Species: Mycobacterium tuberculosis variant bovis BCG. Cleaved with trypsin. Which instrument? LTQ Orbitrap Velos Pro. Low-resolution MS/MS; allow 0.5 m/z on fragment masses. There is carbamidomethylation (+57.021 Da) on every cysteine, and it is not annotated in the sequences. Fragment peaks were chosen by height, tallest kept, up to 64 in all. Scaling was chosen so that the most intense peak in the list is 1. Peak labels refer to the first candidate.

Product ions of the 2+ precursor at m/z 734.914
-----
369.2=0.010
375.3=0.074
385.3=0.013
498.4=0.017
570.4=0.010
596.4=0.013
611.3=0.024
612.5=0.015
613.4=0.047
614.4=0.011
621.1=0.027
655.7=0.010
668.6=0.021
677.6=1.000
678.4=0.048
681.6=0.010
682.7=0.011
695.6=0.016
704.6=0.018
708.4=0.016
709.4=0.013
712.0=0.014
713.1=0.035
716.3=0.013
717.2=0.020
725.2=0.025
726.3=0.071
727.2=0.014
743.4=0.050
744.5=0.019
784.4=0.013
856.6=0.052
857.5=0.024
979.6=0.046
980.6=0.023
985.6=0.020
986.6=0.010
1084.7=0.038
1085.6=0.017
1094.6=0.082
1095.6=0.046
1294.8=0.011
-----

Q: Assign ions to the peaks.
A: y3+ +TVR = 375.3; y7+ = 743.4; y8+ +I = 856.6; y9+ +E = 985.6; y10+ +V = 1084.7; y11++ +R = 621.1; y12++ +L = 677.6; b5+ = 613.4; b9+ = 979.6; b10+ +D = 1094.6; b12+ +TV = 1294.8; y12-H2O++ = 668.6; b5-NH3+ = 596.4; b5+ isotope = 614.4; y7+ isotope = 744.5; y8+ isotope = 857.5; b9+ isotope = 980.6; y9+ isotope = 986.6; y10+ isotope = 1085.6; b10+ isotope = 1095.6

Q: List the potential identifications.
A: DLRVEIPGVDTVR (99%)

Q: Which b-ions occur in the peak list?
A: b5, b9, b10 and b12.